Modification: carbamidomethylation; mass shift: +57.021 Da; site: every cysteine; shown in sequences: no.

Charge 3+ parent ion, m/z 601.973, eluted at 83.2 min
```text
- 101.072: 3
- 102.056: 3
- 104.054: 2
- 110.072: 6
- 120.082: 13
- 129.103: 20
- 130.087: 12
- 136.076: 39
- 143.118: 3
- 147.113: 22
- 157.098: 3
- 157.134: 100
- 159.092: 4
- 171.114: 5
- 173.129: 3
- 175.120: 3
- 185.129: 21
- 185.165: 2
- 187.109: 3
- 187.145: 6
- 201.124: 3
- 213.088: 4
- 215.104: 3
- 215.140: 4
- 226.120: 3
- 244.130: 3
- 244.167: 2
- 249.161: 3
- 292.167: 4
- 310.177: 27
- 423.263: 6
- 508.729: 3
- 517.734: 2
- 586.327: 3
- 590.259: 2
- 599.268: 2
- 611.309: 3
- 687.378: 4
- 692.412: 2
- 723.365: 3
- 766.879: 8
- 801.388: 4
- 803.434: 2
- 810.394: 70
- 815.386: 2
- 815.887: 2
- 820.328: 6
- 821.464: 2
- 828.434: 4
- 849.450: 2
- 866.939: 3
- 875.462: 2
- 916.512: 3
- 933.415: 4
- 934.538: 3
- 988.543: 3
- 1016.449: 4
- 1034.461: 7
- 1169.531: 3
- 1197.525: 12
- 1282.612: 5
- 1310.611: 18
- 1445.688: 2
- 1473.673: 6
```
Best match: AISSNMREDITYLYK (prob. 99%)
Theoretical neutral mass: 1802.8873 Da
Intensity explained: 69%
Backbone bonds with an ion: 9 of 14
Protein: Protein-glutamine gamma-glutamyltransferase K (TGM1, P22735)
Protein's organism: Homo sapiens
Residues the ladder does not order: N5-I10
Fragment annotation: imm E at 102.056, imm M at 104.054, y1-18 at 129.103, y1-17 at 130.087, imm Y at 136.076, y1 at 147.113, a2 at 157.134, IS-28 internal at 173.129, b2 at 185.129, IT-28 internal at 187.145, IS internal at 201.124, IT internal at 215.140, a3 at 244.167, y2-18 at 292.167, y2 at 310.177, y3 at 423.263, y4 at 586.327, y5 at 687.378, y11^2 at 723.365, y12^2 at 766.879, y13-18^2 at 801.388, y13^2 at 810.394, y14^2 at 866.939

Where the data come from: Taxon: Homo sapiens. Recorded for this sample: material: saliva; clinical group: healthy. The digestion used trypsin. Fragmentation | HCD.